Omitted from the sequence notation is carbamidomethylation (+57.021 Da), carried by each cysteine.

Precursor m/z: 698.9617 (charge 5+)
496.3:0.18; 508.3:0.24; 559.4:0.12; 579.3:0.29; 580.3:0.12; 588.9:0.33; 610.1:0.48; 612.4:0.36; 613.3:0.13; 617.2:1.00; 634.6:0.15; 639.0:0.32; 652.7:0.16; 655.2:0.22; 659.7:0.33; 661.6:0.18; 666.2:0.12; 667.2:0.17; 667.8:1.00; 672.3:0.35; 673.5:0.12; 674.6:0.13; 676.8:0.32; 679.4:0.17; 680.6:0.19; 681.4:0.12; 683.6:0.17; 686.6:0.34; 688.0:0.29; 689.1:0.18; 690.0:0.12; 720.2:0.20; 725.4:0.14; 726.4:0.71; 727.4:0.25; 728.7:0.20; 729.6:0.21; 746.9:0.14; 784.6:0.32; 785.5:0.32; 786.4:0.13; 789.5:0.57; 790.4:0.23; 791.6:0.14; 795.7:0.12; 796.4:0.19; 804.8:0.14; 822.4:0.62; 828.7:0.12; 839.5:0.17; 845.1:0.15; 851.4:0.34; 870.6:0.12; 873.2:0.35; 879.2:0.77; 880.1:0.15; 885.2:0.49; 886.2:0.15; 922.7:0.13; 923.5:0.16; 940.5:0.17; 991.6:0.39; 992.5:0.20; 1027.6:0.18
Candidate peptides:
1) FKLLGDDPKEEEKLESHLQNLSTLM[Oxidation]APTYK [fairly high, 90%]
Mods: oxidation on M25
Chemical formula: C155H248N38O51S
Explained intensity: 26%
Cleavages seen: 10 of 29
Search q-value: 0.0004
Organism: Homo sapiens
Order not shown by the fragments: F1-G5, P8-L14, E15-N20, P27-K30
Peak annotations:
y4	508.3
y5	579.3
y6	726.4
y7	839.5
y8	940.5
y9	1027.6
y16+++	617.2
b5	559.4
b7	789.5
b20+++	784.6
y5 isotope	580.3
y6 isotope	727.4
b7 isotope	790.4

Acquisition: Protease: trypsin. MS2 spectra: CID, acquired on LTQ Orbitrap Elite. Fragments were measured at unit resolution, so match them within 0.5 m/z.